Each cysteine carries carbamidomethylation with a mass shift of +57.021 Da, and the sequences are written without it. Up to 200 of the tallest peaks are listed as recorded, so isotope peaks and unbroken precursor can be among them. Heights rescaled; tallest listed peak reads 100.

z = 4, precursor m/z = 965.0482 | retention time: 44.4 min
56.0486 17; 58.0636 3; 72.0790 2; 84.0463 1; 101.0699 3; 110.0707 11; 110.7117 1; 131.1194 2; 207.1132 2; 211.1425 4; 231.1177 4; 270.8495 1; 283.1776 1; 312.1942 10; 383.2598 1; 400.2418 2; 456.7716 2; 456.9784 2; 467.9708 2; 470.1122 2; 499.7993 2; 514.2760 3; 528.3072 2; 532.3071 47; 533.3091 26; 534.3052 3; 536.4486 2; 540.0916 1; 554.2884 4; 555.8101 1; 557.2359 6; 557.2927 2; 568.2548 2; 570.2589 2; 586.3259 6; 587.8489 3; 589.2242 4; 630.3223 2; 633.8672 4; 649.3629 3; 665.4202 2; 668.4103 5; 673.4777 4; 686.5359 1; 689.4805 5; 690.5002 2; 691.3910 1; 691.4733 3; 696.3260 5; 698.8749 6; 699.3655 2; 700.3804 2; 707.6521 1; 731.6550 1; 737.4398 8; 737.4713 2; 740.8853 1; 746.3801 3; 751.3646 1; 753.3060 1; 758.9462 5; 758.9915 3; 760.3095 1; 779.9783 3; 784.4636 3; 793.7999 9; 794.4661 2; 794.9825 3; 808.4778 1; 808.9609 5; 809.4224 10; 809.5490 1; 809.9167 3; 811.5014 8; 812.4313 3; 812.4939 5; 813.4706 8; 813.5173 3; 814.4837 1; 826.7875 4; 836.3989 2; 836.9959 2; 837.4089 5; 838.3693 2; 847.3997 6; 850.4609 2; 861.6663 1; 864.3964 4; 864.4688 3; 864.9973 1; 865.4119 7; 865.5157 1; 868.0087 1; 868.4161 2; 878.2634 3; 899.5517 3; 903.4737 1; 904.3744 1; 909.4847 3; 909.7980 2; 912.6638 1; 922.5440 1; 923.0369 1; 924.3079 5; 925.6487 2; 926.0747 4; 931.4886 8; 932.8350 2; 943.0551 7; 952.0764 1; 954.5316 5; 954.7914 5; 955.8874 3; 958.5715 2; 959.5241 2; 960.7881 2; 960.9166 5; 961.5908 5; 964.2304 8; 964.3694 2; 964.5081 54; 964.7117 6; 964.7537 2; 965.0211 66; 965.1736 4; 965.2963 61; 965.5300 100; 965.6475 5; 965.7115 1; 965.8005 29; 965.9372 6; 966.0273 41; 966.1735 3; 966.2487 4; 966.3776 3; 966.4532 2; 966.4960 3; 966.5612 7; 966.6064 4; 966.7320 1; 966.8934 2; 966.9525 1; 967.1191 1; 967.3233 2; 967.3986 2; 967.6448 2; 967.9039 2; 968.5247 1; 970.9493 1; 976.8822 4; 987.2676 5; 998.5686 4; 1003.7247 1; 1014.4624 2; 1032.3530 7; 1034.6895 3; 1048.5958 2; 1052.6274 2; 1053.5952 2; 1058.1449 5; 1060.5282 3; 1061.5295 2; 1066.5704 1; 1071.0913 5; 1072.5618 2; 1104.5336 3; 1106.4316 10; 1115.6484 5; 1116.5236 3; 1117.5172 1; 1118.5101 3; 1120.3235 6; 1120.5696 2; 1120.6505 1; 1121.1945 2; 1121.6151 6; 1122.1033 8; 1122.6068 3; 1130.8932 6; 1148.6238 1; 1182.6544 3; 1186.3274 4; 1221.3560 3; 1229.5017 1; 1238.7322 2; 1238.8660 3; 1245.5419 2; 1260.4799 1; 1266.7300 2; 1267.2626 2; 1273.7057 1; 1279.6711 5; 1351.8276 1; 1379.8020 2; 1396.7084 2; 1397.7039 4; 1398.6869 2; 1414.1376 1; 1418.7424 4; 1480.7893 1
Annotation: {"931.49": "y8", "1480.79": "y13", "740.89": "y13++", "809.42": "y14++ +H", "1121.62": "y20++", "826.79": "y22+++ +HV", "864.47": "y23+++ +L", "1182.65": "y32+++", "312.19": "b3 +TPI", "1266.73": "b12", "633.87": "b12++", "1379.80": "b13 +L", "758.95": "b14++ +H", "808.48": "b15++ +V", "922.54": "b17++ +LD", "514.28": "y4-H2O", "699.37": "y6-NH3", "998.57": "y18-H2O++", "1238.73": "a12", "1351.83": "a13", "960.79": "precursor-NH3++++", "72.08": "imm V", "101.07": "imm Q", "110.07": "imm H", "809.92": "y14++ isotope"}
Match: TPISDRTLLLGVLHVLDALLVHIEGHLQSLATQQR (0.60)
Neutral mass: 3856.164 Da

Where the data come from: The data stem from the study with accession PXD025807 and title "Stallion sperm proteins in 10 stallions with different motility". Derived from Equus caballus. Experimental condition: material: spermatozoa; method: reversed-phase UHPLC, positive ESI, Q-TOF, auto MS/MS, label-free. The protease here was trypsin. Ions fragmented via CID.